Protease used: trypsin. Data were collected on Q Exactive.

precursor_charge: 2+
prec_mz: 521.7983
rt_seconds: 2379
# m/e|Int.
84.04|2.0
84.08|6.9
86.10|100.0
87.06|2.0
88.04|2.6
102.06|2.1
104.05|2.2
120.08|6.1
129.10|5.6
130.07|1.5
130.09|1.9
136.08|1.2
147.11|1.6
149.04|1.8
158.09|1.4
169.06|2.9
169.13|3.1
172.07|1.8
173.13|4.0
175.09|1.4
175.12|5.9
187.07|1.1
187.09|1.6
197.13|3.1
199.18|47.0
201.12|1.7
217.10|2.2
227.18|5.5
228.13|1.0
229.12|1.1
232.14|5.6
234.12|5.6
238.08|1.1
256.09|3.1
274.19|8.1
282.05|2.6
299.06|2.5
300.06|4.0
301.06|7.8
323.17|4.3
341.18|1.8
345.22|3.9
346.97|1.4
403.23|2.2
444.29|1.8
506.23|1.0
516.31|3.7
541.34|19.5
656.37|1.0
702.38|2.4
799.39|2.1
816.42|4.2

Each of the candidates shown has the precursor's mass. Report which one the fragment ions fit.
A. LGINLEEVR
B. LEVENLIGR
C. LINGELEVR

Candidate C.

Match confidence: confident, 99%
Fragment assignments: 175.12 -> y1; 274.19 -> y2; 403.23 -> y3; 516.31 -> y4; 702.38 -> y6; 816.42 -> y7; 227.18 -> b2; 158.09 -> y1-NH3; 799.39 -> y7-NH3; 199.18 -> a2; 172.07 -> NG internal; 201.12 -> EV-CO internal; 228.13 -> IN internal; 229.12 -> EV internal; 84.04 -> imm. E-H2O; 86.10 -> imm. L/I; 87.06 -> imm. N; 102.06 -> imm. E
Looks chimeric with: EGSLDPVIGR (2+, m/z 521.78): 187.07 -> b2; 232.14 -> y2; 345.22 -> y3; 444.29 -> y4; 541.34 -> y5; 656.37 -> y6